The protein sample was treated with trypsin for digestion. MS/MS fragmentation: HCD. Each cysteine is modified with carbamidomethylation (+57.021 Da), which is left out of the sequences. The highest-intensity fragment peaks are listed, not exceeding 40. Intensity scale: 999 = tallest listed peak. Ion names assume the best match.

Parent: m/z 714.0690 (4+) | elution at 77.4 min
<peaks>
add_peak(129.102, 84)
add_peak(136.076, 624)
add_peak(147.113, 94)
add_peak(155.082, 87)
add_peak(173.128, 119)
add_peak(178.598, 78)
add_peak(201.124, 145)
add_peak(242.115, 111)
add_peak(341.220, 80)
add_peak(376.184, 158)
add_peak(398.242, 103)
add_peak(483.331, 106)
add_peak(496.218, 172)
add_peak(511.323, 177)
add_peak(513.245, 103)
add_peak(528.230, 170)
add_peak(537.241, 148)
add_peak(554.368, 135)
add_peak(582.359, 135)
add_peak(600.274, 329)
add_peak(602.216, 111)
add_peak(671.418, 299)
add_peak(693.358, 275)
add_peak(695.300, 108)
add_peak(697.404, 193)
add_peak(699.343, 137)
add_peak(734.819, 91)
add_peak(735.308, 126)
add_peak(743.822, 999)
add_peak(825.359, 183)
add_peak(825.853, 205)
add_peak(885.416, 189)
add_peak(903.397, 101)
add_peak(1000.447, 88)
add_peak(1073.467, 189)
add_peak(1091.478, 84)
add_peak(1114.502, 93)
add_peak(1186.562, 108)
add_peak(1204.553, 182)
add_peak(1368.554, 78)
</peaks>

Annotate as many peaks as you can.
129.102: y1-18; 136.076: immonium Y; 147.113: y1; 155.082: int PG; 173.128: int SL-28; 201.124: int SL; 242.115: int PGS; 376.184: y4; 496.218: y14^3; 513.245: y5; 537.241: b11-18^2; 600.274: y6; 695.300: y13^2; 699.343: y7; 734.819: y14-18^2; 735.308: y14-17^2; 743.822: y14^2; 825.359: y15^2; 885.416: y8; 903.397: b9; 1000.447: y9; 1073.467: b11-18; 1091.478: b11; 1114.502: y10; 1186.562: b12-18; 1204.553: b12

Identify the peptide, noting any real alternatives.
VASSHGYSNTSLYPGSMNDWVSHGGDK, secure, 99%